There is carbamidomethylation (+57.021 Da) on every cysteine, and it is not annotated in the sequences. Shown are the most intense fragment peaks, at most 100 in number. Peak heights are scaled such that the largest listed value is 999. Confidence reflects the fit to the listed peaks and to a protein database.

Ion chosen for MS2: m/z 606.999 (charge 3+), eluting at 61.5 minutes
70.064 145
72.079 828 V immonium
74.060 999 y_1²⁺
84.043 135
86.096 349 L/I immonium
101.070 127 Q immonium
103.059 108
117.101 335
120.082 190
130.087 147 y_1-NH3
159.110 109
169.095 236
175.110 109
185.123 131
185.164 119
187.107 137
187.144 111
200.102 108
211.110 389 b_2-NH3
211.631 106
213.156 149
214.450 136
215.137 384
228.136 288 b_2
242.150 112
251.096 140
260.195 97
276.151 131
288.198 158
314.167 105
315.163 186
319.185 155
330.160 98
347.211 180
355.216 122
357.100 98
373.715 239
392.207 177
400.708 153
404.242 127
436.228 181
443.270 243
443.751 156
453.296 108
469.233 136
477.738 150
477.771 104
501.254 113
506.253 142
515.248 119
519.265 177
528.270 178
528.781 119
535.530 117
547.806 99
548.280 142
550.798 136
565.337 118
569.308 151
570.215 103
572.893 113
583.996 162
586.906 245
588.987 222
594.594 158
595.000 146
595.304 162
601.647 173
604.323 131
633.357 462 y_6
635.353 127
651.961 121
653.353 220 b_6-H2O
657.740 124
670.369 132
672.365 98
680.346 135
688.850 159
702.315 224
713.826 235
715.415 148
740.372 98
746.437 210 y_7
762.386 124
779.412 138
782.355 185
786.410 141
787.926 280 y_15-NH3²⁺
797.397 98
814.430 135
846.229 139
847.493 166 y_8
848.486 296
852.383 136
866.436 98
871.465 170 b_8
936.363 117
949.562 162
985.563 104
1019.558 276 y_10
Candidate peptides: {"VQTLQTEATTLSAQVTK": "strong, 90%"}
Molecular formula: C77H135N21O29
Calculated mass: 1817.9735 Da
Observed mass: 1817.975 Da

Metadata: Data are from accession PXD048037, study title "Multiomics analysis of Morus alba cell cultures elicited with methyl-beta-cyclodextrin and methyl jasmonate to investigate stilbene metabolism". Species of origin: Morus alba. Recorded for this sample: material: suspension culture cells; extract: total protein, phenol extraction, tryptic digest. The protease here was trypsin. The fragmentation method was CID, and the measurements were made on 6550 iFunnel Q-TOF LC/MS.